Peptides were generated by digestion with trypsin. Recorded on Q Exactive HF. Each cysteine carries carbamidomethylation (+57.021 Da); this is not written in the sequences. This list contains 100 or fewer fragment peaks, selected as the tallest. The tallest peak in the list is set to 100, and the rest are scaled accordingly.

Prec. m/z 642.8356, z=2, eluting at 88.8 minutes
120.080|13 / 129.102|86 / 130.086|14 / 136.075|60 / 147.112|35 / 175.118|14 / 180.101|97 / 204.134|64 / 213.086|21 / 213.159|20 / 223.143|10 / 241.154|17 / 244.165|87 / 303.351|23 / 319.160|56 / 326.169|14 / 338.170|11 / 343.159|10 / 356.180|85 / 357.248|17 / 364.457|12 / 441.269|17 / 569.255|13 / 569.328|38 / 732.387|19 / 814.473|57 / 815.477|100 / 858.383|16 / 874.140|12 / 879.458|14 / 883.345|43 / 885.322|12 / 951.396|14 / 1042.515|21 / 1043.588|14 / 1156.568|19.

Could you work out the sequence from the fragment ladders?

Precursor (2+) at m/z 642.8356: neutral mass 1283.657 Da.

In the y series, reading runs from the C-terminus and begins at water plus a proton (19.018):
y1 147.112: +128.094 = K
y2 244.165: +97.053 = P
y3 357.248: +113.083 = L/I
y5 569.328: +212.080 = possibly D + P (order not shown)
y6 732.387: +163.059 = Y
y7 879.458: +147.071 = F
y8 1042.515: +163.057 = Y
y9 1156.568: +114.053 = N
Last y ion to whole peptide (MH+): 128.10 = K

That gives KNYFY(212.080 Da)LPK; these steps do not settle the rest. I and L are not distinguished.

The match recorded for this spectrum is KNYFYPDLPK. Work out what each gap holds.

PD weighs 212.080, for the gap of 212.080.
The peptide's calculated mass is 1283.655 Da.

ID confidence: 99%
Peak annotations:
y1: 147.11
y2: 244.17
y3: 357.25
y5: 569.33
y6: 732.39
y7: 879.46
y8: 1042.52
y9: 1156.57
y1-H2O: 129.10
y1-NH3: 130.09
PDL internal: 326.17
imm. F: 120.08
imm. Y: 136.08